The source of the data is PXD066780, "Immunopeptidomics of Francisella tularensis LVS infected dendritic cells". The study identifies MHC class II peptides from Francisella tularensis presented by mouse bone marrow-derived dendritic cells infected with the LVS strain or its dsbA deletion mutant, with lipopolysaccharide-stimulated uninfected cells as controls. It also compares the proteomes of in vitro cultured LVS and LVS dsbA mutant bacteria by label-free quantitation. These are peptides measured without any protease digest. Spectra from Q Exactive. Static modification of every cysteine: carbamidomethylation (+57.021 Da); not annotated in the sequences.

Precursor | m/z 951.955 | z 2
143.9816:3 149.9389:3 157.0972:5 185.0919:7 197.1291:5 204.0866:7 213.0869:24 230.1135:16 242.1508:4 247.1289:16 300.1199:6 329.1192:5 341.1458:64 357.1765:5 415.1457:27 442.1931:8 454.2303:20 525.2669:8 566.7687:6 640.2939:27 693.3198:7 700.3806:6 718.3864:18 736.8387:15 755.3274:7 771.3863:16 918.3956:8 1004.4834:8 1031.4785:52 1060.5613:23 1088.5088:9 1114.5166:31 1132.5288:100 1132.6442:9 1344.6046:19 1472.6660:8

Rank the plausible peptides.
SPDDPSRYITPDQLADL [99%]

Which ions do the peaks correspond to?
247.1289 -> y2; 771.3863 -> y7; 185.0919 -> b2; 300.1199 -> b3; 415.1457 -> b4; 755.3274 -> b7; 918.3956 -> b8; 1031.4785 -> b9; 1132.5288 -> b10; 566.7687 -> b10^2+; 1344.6046 -> b12; 1472.6660 -> b13; 736.8387 -> b13^2+; 1114.5166 -> b10-H2O; 157.0972 -> a2; 213.0869 -> internal PD; 242.1508 -> internal QL; 341.1458 -> internal PDQ; 357.1765 -> internal DQL; 442.1931 -> internal TPDQ; 454.2303 -> internal PDQL; 525.2669 -> internal PDQLA; 640.2939 -> internal PDQLAD; 718.3864 -> internal PSRYIT

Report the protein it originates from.
Alpha-enolase (Eno1, P17182, Mus musculus), residues 263 to 279.

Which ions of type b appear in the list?
b2, b3, b4, b7, b8, b9, b10, b12 and b13.